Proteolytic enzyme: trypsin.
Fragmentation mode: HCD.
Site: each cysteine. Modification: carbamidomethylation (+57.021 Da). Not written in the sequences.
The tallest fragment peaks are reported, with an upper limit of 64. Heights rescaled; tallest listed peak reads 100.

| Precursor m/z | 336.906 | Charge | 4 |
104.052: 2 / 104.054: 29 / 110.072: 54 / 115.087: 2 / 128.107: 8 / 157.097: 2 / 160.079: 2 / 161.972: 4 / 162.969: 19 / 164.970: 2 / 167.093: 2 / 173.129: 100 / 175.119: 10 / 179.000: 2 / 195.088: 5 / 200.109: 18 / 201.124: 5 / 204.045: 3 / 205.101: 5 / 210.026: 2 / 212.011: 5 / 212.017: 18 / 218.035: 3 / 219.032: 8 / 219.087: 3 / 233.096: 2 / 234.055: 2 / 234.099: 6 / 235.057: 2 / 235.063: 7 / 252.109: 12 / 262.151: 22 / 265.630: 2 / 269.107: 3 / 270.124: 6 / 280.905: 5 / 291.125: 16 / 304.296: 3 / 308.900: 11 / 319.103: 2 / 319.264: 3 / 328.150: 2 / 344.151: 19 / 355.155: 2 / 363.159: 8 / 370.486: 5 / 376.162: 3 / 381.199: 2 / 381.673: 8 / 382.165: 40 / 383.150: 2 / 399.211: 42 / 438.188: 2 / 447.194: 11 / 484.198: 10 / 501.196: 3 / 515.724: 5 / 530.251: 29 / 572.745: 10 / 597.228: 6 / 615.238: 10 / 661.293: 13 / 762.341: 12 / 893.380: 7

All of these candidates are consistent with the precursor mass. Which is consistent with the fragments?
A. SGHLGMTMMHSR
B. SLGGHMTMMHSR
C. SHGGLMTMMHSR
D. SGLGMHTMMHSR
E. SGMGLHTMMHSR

(B)
b and y ions with a match: 11 for A, 17 for B, 11 for C, 12 for D and 9 for E.

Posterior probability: 0.99
Peak assignments:
175.119: y1
262.151: y2
399.211: y3
200.109: y3++
530.251: y4
265.630: y4++
661.293: y5
762.341: y6
381.673: y6++
893.380: y7
447.194: y7++
515.724: y8++
344.151: y8+++
363.159: y9+++
572.745: y10++
382.165: y10+++
201.124: b2
381.199: y3-H2O
438.188: y7-H2O++
173.129: a2
167.093: internal GH-CO
195.088: internal GH
205.101: internal MT-CO
233.096: internal MT
252.109: internal GGH
269.107: internal HM
383.150: internal GGHM
501.196: internal HMTM
104.054: imm. M
110.072: imm. H